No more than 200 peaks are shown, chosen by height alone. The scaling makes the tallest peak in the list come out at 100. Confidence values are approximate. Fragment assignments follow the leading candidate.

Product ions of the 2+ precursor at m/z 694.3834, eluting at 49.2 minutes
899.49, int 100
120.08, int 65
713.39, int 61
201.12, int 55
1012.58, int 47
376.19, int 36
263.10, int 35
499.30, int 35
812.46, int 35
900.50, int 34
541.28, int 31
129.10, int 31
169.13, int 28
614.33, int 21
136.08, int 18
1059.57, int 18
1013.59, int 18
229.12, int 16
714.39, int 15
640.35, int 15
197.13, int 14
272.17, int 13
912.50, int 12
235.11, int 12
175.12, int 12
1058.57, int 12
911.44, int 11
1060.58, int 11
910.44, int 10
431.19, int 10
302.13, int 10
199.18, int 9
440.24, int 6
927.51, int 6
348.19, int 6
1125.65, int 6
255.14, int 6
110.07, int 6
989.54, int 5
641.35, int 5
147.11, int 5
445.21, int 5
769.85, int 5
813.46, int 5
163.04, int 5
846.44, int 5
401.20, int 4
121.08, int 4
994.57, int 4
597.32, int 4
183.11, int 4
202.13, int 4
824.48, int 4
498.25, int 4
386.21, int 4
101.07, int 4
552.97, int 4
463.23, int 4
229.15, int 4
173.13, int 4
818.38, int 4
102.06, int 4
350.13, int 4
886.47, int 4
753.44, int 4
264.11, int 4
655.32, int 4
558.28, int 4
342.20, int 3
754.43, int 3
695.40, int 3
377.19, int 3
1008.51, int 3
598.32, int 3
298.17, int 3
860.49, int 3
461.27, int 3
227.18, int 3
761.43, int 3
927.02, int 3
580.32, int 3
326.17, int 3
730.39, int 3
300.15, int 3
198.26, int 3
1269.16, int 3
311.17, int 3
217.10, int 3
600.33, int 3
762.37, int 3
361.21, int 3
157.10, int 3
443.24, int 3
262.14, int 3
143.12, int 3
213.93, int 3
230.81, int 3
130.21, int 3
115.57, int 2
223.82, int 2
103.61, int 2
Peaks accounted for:
* 175.12 = y1 +R
* 272.17 = y2 +P
* 386.21 = y3 +N
* 499.30 = y4 +L
* 614.33 = y5 +D
* 713.39 = y6 +V
* 812.46 = y7 +V
* 899.49 = y8 +S
* 1012.58 = y9 +L
* 263.10 = b2 +FD
* 376.19 = b3 +I
* 255.14 = y2-NH3
* 994.57 = y9-H2O
* 235.11 = a2
* 348.19 = a3
* 173.13 = int(LS-CO)
* 183.11 = int(LS-H2O)
* 199.18 = int(IL-CO)
* 201.12 = int(LS)
* 227.18 = int(IL)
* 229.12 = int(DI)
* 342.20 = int(DIL)
* 401.20 = int(SVVD)
* 120.08 = imm F
* 121.08 = imm F isotope
* 202.13 = int(LS) isotope
* 264.11 = b2 isotope
* 377.19 = b3 isotope
* 714.39 = y6 isotope
* 813.46 = y7 isotope
* 900.50 = y8 isotope
First choice: FDILSVVDLNPR
Match probability: 99%
Modified residues: none
Elemental formula: C63H102N16O19
Precursor mass error: +1.1 ppm
Intensity explained: 59%
Backbone bonds with an ion: 10 of 11
Source protein: Exportin-T (XPOT, O43592)
Taxon: Homo sapiens
Neutral mass: 1386.752 Da
Order not fixed by the main ion series: F1-D2

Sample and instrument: Sample from Homo sapiens. Precursors were fragmented using HCD.